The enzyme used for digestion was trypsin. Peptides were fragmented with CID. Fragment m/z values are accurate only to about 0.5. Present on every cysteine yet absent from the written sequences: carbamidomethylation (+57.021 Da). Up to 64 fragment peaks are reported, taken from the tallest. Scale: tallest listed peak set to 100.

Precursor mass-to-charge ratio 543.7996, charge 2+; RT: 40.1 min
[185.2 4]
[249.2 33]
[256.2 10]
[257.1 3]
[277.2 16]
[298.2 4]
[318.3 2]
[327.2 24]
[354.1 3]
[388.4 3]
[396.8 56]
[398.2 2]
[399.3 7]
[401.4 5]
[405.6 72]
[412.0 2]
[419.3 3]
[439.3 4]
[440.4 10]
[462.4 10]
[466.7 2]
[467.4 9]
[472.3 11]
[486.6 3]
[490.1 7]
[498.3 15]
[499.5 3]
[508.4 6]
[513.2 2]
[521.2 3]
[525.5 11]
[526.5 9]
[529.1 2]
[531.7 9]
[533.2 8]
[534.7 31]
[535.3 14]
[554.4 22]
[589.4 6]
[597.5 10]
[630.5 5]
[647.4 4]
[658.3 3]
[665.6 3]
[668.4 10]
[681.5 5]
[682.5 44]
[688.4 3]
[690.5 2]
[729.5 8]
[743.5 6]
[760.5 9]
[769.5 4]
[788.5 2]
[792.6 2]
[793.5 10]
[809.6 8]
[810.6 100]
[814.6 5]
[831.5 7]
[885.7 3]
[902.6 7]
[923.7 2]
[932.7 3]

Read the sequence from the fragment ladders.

The precursor ion (m/z 543.7996, charge 2+) has a neutral mass of 1085.585 Da.

With water plus a proton (19.018) as the starting point, the y ladder from the C-terminus reads:
y(n) 185.2: +166.2 = a gap of unknown composition
y(n) 256.2: +71.0 = A
y(n) 327.2: +71.0 = A
y(n) 440.4: +113.2 = L/I
y(n) 554.4: +114.0 = N
y(n) 682.5: +128.1 = K/Q
y(n) 810.6: +128.1 = K/Q
y(n) 923.7: +113.1 = L/I
From the last y ion to the intact peptide (MH+): 162.9 = Y

b ladder (N-terminus first), start = proton (1.007):
b2 277.2: +276.2 = possibly E + F, or E + M(+15.99), or L/I + Y (order not shown)
b4 533.2: +256.0 = possibly K/Q + K/Q
b5 647.4: +114.2 = N
b6 760.5: +113.1 = L/I
b7 831.5: +71.0 = A
b8 902.6: +71.1 = A
Gap between the last b ion and the whole peptide (MH+, less water): 166.0 = a gap of unknown composition

That gives YL(K/Q)(K/Q)NLAA(166.2 Da); these steps do not settle the rest. Each L may be isoleucine.

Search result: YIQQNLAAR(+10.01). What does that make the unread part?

Gap 166.2 -> R(+10.01) (166.109)
Calculated mass 1085.586 Da; observed 1085.585 Da.

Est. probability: 0.99
Annotation:
185.2,y1
256.2,y2
327.2,y3
440.4,y4
554.4,y5
682.5,y6
810.6,y7
405.6,y7++
923.7,y8
462.4,y8++
277.2,b2
533.2,b4
647.4,b5
760.5,b6
831.5,b7
902.6,b8
793.5,y7-NH3
388.4,b3-NH3
743.5,b6-NH3
249.2,a2
534.7,precursor-H2O++